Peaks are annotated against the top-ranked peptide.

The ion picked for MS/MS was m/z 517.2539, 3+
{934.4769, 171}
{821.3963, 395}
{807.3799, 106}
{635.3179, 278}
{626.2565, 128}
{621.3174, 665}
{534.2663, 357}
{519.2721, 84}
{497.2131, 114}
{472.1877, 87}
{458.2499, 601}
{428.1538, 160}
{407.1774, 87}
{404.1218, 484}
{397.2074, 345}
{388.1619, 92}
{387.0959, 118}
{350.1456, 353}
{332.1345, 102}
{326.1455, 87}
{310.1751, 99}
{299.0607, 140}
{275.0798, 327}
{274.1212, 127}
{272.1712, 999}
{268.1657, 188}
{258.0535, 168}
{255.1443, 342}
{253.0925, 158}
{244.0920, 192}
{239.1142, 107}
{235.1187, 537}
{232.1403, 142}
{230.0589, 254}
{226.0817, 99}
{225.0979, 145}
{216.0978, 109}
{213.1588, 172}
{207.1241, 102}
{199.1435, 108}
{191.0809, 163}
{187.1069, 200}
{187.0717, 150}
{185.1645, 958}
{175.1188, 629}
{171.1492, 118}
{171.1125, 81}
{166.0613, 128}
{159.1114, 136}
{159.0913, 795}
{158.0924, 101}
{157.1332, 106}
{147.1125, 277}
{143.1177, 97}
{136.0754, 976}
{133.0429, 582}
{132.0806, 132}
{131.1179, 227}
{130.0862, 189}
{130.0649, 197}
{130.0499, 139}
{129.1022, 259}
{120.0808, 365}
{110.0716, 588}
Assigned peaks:
| m/z | ion |
|---|---|
| 147.11 | y1 |
| 310.18 | y2 |
| 397.21 | y3 |
| 534.27 | y4 |
| 635.32 | y5 |
| 821.40 | y6 |
| 934.48 | y7 |
| 213.16 | b2 |
| 129.10 | y1-18 |
| 130.09 | y1-17 |
| 185.16 | a2 |
| 326.15 | int. THS |
| 388.16 | int. LC[Carbamidomethyl]N |
| 404.12 | int. C[Carbamidomethyl]NE |
| 110.07 | imm(H) |
| 133.04 | imm(C(cam)) |
| 136.08 | imm(Y) |
| 159.09 | imm(W) |
Best candidate: VLC[Carbamidomethyl]NEIWTHSYK - very high, 99%
Modified residues: carbamidomethylation on C3; Formula: C70H104N18O20S; Theoretical neutral mass: 1548.7395 Da; Precursor error: +0.2 ppm; Explained intensity: 42%; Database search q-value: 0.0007; Protein match: Folate receptor alpha (FOLR1, P15328); Protein's organism: Homo sapiens; Order not shown by the fragments: V1-L2, C3-E5

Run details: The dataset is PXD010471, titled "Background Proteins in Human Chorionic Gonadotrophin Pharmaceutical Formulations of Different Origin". The biological source of the sample is Homo sapiens. The proteins underwent trypsin digestion. Which instrument and fragmentation? Q Exactive and HCD.